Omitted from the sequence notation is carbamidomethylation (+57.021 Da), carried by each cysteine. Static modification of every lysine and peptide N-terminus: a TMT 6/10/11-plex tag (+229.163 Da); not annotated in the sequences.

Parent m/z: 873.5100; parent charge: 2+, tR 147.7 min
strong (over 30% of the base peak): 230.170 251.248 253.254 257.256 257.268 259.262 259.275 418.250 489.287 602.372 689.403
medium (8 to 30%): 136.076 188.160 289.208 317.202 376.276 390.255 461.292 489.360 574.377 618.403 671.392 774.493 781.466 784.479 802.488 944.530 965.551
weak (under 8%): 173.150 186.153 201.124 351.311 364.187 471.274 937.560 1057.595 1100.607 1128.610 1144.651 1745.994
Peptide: STAISLYYELK
Estimated probability: 0.99
Runners-up: n/a
Matched intensity: 51%; Backbone bonds with an ion: 10 of 10; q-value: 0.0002; Source protein: Elongation factor 2 (MGAL_10B026869, A0A8B6EYD8); Protein positions: 72-82; Species: Mytilus galloprovincialis; Measured neutral mass: 1745.005 Da
Assignments: {"136.076": "Y immonium", "201.124": "int IS", "230.170": "tag ion", "289.208": "a1", "317.202": "b1", "364.187": "int SLY", "376.276": "y1", "390.255": "a2", "418.250": "b2", "461.292": "a3", "471.274": "b3-18", "489.287": "b3", "489.360": "y2", "574.377": "a4", "602.372": "b4", "618.403": "y3", "671.392": "b5-18", "689.403": "b5", "774.493": "a6", "781.466": "y4", "784.479": "b6-18", "802.488": "b6", "937.560": "a7", "944.530": "y5", "965.551": "b7", "1128.610": "b8", "1144.651": "y7"}

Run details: The origin of the sample is Mytilus galloprovincialis. Recorded for this sample: material: oocytes; multiplexed conditions: seawater control, DMSO 1.5 M, ethylene glycol 1.5 M, each cryoprotectant with flash freezing or monitored slow freezing; fraction: 6. Proteins were cut into peptides with trypsin. The instrument used was LTQ Orbitrap Elite.